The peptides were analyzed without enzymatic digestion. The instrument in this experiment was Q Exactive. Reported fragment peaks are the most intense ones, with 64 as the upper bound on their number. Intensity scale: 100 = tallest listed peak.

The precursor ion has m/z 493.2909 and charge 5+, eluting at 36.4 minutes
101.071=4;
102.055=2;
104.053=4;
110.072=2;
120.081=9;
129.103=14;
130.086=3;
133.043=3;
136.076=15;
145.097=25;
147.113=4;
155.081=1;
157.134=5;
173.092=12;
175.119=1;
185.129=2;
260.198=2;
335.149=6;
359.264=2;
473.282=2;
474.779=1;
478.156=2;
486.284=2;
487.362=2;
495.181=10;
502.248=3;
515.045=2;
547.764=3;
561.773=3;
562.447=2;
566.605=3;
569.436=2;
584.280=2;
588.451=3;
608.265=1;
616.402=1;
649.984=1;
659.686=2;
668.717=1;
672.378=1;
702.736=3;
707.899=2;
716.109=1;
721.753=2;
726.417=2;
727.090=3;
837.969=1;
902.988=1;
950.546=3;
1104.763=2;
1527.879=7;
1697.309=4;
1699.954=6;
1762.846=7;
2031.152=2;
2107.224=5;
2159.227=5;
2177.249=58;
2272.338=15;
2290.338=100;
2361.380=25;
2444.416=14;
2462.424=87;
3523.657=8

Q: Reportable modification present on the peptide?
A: Modifications to report: none.

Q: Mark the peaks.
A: y1 +K (147.113), y2 +L (260.198), y3 +V (359.264), y4 +K (487.362), y5 +E (616.402), y17+++ (702.736), y18 +A (2177.249), y18+++ (726.417), y19 +L (2290.338), y20 +A (2361.380), b2 +TA (173.092), b15 (1699.954), y1-H2O (129.103), y1-NH3 (130.086), y18-H2O (2159.227), y19-H2O (2272.338), b2-H2O (155.081), a2 (145.097), p (2462.424), int AL-CO (157.134), int AL (185.129), imm(E) (102.055), imm(F) (120.081), imm(Y) (136.076)

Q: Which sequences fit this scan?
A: TALAKDRTKNRYLPAFEKVLK [0.98]

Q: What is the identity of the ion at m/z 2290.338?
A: m/z 2290.338 is y19: the last 19 residues (LAKDRTKNRYLPAFEKVLK), charge 1+.

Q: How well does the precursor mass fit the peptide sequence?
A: Expected m/z 493.2907; deviation +0.5 ppm.

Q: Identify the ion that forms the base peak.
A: Ion: y19. m/z: 2290.338. Corresponds to the last 19 residues (LAKDRTKNRYLPAFEKVLK), charge 1+.